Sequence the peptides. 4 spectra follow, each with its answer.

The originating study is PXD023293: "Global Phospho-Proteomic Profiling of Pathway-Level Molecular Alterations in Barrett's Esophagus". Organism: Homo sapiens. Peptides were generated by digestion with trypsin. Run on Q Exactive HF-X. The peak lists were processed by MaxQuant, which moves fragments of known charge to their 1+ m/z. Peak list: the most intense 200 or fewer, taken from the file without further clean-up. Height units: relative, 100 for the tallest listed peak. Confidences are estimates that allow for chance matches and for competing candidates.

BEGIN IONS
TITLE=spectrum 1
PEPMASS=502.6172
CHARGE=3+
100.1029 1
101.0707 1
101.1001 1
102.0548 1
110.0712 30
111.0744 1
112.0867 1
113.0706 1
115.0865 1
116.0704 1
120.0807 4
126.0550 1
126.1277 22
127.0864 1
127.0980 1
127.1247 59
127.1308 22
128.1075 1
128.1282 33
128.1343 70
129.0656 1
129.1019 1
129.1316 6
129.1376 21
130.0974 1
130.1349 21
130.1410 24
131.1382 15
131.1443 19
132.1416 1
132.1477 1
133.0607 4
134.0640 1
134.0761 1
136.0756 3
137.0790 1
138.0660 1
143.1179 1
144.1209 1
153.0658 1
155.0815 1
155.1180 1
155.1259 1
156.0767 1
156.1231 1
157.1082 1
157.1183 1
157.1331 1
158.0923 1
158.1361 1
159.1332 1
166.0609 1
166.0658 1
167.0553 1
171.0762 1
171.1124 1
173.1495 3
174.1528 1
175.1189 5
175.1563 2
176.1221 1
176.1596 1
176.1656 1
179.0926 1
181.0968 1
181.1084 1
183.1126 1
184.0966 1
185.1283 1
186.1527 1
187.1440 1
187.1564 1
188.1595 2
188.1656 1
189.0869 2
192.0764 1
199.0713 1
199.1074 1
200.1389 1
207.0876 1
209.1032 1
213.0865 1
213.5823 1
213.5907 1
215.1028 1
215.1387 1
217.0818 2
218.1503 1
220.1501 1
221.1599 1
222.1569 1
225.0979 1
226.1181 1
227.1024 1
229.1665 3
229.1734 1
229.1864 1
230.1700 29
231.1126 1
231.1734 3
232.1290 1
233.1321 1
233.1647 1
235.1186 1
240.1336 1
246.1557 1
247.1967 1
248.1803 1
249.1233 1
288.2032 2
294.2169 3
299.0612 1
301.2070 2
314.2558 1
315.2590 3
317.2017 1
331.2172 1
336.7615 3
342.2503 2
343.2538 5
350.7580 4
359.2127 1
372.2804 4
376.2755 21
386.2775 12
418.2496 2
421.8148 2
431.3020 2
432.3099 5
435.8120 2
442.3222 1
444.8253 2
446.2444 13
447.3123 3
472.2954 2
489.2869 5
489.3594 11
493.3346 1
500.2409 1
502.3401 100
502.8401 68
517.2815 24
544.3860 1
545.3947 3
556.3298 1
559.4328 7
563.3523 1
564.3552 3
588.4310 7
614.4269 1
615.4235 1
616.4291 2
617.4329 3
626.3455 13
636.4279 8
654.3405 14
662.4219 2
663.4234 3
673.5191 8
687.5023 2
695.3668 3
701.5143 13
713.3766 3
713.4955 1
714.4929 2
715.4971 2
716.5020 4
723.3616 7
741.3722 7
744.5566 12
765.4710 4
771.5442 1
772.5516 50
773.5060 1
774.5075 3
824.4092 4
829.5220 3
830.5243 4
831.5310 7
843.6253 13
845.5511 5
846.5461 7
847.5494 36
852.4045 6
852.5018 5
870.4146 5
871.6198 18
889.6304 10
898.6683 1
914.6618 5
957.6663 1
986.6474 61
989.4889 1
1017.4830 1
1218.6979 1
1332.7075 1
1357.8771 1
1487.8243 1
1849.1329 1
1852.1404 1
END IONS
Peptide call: (tmt)-SEAHSEFLK(tmt)
Match confidence: very strong
Explained intensity: 46%
What each peak is:
m/z 102.0548: E immonium
m/z 110.0712: H immonium
m/z 111.0744: H immonium isotope
m/z 120.0807: F immonium
m/z 126.1277: reporter
m/z 127.1247: reporter
m/z 127.1308: reporter
m/z 128.1282: reporter
m/z 128.1343: reporter
m/z 129.1316: reporter
m/z 129.1376: reporter
m/z 130.1349: reporter
m/z 130.1410: reporter
m/z 131.1382: reporter
m/z 131.1443: reporter
m/z 132.1416: reporter isotope
m/z 132.1477: reporter isotope
m/z 230.1700: intact tag
m/z 231.1734: intact tag isotope
m/z 317.2017: b1
m/z 376.2755: y1
m/z 418.2496: a2
m/z 446.2444: b2
m/z 489.2869: a3
m/z 489.3594: y2
m/z 500.2409: b7-H2O 2+
m/z 517.2815: b3
m/z 626.3455: a4
m/z 636.4279: y3
m/z 654.3405: b4
m/z 713.3766: a5
m/z 723.3616: b5-H2O
m/z 741.3722: b5
m/z 765.4710: y4
m/z 852.4045: b6-H2O
m/z 852.5018: y5
m/z 870.4146: b6
m/z 989.4889: a7
m/z 1017.4830: b7

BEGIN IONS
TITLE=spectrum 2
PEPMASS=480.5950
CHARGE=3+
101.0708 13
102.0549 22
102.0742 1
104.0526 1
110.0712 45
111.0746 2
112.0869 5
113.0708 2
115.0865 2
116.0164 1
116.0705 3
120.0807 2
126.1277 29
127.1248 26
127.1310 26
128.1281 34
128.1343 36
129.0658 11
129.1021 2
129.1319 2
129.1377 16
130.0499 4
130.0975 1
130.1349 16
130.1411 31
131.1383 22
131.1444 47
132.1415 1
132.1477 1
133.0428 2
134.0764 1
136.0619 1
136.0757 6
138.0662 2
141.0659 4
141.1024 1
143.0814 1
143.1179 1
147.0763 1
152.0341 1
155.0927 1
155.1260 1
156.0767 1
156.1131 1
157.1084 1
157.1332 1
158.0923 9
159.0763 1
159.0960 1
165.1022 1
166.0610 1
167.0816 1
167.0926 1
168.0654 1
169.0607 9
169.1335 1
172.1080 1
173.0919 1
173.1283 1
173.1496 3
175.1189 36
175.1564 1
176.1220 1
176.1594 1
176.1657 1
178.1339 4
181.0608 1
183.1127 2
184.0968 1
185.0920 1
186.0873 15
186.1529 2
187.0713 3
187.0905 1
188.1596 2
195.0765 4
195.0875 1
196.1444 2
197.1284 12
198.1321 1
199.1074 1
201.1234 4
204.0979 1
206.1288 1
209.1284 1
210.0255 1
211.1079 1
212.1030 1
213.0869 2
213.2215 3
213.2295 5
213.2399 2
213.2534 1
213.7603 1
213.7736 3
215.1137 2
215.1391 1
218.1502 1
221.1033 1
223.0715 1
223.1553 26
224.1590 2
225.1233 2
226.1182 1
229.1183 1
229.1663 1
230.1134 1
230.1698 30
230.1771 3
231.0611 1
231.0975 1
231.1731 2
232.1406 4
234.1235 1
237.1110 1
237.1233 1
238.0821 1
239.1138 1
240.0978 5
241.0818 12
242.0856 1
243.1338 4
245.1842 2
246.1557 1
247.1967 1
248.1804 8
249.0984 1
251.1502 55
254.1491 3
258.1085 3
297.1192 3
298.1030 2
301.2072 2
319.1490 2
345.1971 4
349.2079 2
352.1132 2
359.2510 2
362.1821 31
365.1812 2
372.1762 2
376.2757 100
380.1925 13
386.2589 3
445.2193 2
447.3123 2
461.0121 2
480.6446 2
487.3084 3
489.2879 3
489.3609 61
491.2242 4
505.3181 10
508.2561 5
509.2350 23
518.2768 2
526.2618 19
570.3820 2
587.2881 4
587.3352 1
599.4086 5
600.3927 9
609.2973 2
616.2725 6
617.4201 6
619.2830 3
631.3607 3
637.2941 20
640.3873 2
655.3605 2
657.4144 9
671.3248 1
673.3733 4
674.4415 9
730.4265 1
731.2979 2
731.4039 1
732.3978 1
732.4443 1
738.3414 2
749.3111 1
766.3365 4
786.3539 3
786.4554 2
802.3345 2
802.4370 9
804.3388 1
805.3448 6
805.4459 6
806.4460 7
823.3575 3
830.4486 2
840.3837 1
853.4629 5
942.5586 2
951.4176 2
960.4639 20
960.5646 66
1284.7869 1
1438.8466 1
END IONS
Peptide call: HLEEQEGQLK(tmt)
Match confidence: very strong
Explained intensity: 66%
What each peak is:
m/z 101.0708: Q immonium
m/z 102.0549: E immonium
m/z 102.0742: Q immonium isotope
m/z 110.0712: H immonium
m/z 111.0746: H immonium isotope
m/z 126.1277: reporter
m/z 127.1248: reporter
m/z 127.1310: reporter
m/z 128.1281: reporter
m/z 128.1343: reporter
m/z 129.1319: reporter
m/z 129.1377: reporter
m/z 130.1349: reporter
m/z 130.1411: reporter
m/z 131.1383: reporter
m/z 131.1444: reporter
m/z 132.1415: reporter isotope
m/z 132.1477: reporter isotope
m/z 158.0923: internal GQ-CO
m/z 159.0763: internal EG-CO
m/z 159.0960: internal GQ-CO isotope
m/z 169.0607: internal EG-H2O
m/z 186.0873: internal GQ
m/z 187.0713: internal EG
m/z 187.0905: internal GQ isotope
m/z 215.1391: internal LE-CO
m/z 223.1553: a2
m/z 224.1590: a2 isotope
m/z 225.1233: internal LE-H2O
m/z 230.1134: internal EQ-CO
m/z 230.1698: intact tag
m/z 240.0978: internal EQ-H2O
m/z 243.1338: internal LE
m/z 245.1842: y2 2+
m/z 251.1502: b2
m/z 258.1085: internal EQ
m/z 319.1490: b5 2+
m/z 359.2510: y1-NH3
m/z 362.1821: b3-H2O
m/z 372.1762: internal LEE
m/z 376.2757: y1
m/z 380.1925: b3
m/z 489.3609: y2
m/z 491.2242: b4-H2O
m/z 509.2350: b4
m/z 599.4086: y3-H2O
m/z 600.3927: y3-NH3
m/z 609.2973: a5
m/z 617.4201: y3
m/z 619.2830: b5-H2O
m/z 637.2941: b5
m/z 657.4144: y4-NH3
m/z 674.4415: y4
m/z 738.3414: a6
m/z 749.3111: b6-NH3
m/z 766.3365: b6
m/z 786.4554: y5-NH3
m/z 805.3448: b7-H2O
m/z 823.3575: b7
m/z 951.4176: b8

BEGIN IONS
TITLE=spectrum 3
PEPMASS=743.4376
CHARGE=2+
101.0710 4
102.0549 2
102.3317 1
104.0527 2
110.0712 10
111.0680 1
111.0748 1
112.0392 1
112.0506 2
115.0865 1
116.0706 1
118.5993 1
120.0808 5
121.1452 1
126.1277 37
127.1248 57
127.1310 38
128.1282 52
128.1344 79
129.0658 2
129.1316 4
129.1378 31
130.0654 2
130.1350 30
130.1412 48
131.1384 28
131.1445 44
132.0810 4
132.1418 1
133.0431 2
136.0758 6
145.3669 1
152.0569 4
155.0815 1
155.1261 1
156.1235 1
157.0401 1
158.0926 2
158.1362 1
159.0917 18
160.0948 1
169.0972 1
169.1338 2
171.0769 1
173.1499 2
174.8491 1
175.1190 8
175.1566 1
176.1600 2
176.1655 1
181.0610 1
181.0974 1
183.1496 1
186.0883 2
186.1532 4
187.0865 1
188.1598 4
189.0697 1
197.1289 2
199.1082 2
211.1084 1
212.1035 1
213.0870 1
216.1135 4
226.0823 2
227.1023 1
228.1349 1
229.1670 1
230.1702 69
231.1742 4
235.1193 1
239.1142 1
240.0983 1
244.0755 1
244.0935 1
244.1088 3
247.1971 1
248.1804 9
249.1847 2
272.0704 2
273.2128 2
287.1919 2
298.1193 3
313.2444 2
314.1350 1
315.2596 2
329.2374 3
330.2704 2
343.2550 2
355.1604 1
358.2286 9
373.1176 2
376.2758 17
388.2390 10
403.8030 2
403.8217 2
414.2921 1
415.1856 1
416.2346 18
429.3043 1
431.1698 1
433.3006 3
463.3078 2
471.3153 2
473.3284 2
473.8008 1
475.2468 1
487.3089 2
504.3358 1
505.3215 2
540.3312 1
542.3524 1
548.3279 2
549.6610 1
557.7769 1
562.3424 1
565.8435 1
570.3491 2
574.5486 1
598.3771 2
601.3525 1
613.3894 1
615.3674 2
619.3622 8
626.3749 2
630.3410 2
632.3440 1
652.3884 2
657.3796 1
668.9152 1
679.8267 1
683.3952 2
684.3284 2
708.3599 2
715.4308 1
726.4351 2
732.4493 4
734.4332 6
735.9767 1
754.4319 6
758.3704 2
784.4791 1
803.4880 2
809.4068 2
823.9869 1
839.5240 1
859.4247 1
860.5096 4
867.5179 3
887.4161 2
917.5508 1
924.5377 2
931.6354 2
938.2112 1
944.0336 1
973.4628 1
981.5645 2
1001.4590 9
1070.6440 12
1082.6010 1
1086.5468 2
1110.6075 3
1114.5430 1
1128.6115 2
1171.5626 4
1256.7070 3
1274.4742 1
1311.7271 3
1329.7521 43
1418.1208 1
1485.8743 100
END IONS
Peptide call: (tmt)-GEPLGALGGEK(tmt)
Match confidence: very strong
Explained intensity: 71%
What each peak is:
m/z 102.0549: E immonium
m/z 126.1277: reporter
m/z 127.1248: reporter
m/z 127.1310: reporter
m/z 128.1282: reporter
m/z 128.1344: reporter
m/z 129.1316: reporter
m/z 129.1378: reporter
m/z 130.1350: reporter
m/z 130.1412: reporter
m/z 131.1384: reporter
m/z 131.1445: reporter
m/z 132.1418: reporter isotope
m/z 226.0823: internal GGE-H2O
m/z 228.1349: internal LGG
m/z 230.1702: intact tag
m/z 231.1742: intact tag isotope
m/z 244.0935: internal GGE
m/z 287.1919: b1
m/z 376.2758: y1
m/z 388.2390: a2
m/z 416.2346: b2
m/z 487.3089: y2-H2O
m/z 505.3215: y2
m/z 562.3424: y3
m/z 598.3771: a4
m/z 601.3525: y4-H2O
m/z 619.3622: y4
m/z 626.3749: b4
m/z 683.3952: b5
m/z 715.4308: y5-NH3
m/z 726.4351: a6
m/z 732.4493: y5
m/z 734.4332: precursor-H2O 2+
m/z 754.4319: b6
m/z 803.4880: y6
m/z 839.5240: a7
m/z 860.5096: y7
m/z 867.5179: b7
m/z 924.5377: b8
m/z 981.5645: b9
m/z 1070.6440: y9
m/z 1110.6075: b10
m/z 1485.8743: precursor

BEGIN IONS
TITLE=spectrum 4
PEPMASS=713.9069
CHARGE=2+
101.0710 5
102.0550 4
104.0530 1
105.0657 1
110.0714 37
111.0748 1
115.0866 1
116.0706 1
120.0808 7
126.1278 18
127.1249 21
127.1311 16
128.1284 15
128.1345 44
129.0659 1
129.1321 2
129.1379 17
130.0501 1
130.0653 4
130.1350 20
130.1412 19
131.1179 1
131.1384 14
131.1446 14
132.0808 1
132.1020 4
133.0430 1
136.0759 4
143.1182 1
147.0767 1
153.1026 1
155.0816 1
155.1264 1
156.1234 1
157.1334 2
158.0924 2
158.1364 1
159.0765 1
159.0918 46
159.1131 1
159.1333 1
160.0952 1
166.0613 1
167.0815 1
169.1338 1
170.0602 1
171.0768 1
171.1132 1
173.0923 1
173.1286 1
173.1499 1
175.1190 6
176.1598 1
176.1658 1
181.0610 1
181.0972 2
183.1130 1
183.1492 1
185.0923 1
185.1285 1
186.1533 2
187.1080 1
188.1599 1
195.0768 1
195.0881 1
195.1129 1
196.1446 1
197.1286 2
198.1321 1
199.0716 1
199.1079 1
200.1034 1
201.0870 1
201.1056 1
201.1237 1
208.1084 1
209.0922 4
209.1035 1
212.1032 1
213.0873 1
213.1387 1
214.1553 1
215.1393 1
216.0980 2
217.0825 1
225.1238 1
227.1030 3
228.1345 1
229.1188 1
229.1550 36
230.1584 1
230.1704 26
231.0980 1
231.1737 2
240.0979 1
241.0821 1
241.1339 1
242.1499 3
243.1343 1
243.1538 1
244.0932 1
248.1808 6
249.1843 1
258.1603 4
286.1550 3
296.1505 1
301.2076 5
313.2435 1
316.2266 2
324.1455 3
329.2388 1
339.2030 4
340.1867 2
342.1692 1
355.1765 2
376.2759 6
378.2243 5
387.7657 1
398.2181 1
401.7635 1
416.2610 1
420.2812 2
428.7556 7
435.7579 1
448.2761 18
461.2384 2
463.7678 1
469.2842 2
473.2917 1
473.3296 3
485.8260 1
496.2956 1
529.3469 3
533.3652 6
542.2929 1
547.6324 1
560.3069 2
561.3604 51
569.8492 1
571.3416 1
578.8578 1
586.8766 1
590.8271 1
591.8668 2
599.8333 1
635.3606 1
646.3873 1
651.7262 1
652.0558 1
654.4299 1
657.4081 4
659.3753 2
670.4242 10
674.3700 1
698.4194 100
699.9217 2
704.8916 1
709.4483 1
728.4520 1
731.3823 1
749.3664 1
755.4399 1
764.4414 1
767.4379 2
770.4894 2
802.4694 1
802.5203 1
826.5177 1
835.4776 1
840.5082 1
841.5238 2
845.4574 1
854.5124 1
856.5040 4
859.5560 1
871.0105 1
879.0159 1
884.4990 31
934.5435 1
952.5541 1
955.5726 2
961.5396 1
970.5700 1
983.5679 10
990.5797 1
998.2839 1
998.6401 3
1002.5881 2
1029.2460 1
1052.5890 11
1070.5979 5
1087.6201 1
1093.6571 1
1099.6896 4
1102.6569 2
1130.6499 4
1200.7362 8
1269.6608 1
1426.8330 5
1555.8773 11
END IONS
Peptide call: (tmt)-AFIHWVSQPL
Match confidence: very strong
Explained intensity: 74%
What each peak is:
m/z 101.0710: Q immonium
m/z 110.0714: H immonium
m/z 111.0748: H immonium isotope
m/z 120.0808: F immonium
m/z 126.1278: reporter
m/z 127.1249: reporter
m/z 127.1311: reporter
m/z 128.1284: reporter
m/z 128.1345: reporter
m/z 129.1321: reporter
m/z 129.1379: reporter
m/z 130.1350: reporter
m/z 130.1412: reporter
m/z 131.1384: reporter
m/z 131.1446: reporter
m/z 132.1020: y1
m/z 159.0918: W immonium
m/z 159.1131: internal VS-CO
m/z 160.0952: W immonium isotope
m/z 187.1080: internal VS
m/z 216.0980: internal SQ
m/z 229.1550: y2
m/z 230.1584: y2 isotope
m/z 230.1704: intact tag
m/z 231.1737: intact tag isotope
m/z 258.1603: internal WV-CO
m/z 286.1550: internal WV
m/z 296.1505: internal HW-CO
m/z 301.2076: b1
m/z 324.1455: internal HW
m/z 339.2030: y3-H2O
m/z 340.1867: y3-NH3
m/z 398.2181: internal FIH
m/z 420.2812: a2
m/z 448.2761: b2
m/z 533.3652: a3
m/z 561.3604: b3
m/z 590.8271: b8-H2O 2+
m/z 599.8333: b8 2+
m/z 670.4242: a4
m/z 698.4194: b4
m/z 856.5040: a5
m/z 884.4990: b5
m/z 955.5726: a6
m/z 983.5679: b6
m/z 1052.5890: b7-H2O
m/z 1070.5979: b7